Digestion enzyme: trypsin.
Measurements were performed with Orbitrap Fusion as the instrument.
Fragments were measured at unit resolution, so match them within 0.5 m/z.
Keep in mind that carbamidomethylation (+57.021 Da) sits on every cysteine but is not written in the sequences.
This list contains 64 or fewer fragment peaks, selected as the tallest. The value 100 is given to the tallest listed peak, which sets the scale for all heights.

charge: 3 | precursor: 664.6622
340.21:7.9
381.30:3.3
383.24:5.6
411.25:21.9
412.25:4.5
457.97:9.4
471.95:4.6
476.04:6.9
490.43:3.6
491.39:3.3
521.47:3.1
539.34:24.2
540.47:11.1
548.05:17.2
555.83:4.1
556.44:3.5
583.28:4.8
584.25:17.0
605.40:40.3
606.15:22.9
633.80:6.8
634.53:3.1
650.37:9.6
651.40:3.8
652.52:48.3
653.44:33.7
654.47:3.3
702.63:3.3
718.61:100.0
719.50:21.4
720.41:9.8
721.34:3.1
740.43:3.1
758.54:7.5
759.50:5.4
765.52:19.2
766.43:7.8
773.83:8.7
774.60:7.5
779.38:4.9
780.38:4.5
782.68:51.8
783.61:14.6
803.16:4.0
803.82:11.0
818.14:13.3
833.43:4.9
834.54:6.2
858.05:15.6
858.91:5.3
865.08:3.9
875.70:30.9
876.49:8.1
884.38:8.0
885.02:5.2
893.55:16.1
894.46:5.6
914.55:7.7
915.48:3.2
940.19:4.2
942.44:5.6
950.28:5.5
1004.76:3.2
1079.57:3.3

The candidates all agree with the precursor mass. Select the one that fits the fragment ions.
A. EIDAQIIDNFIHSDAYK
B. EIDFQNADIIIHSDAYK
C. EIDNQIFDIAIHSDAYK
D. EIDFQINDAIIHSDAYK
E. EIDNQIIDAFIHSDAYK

A
How many b and y ions does each candidate match? 12 for A, 6 for B, 7 for C, 6 for D and 9 for E.

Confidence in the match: secure, 99%
Matched peaks: 340.21 [b3-18]; 381.30 [y3]; 411.25 [b4-18]; 412.25 [b4-18 13C]; 548.05 [y9^2+]; 583.28 [y5]; 584.25 [y15^3+]; 605.40 [y10^2+]; 718.61 [y12^2+]; 765.52 [b7-18]; 782.68 [y13^2+]; 818.14 [y14^2+]; 833.43 [y7]; 875.70 [y15^2+]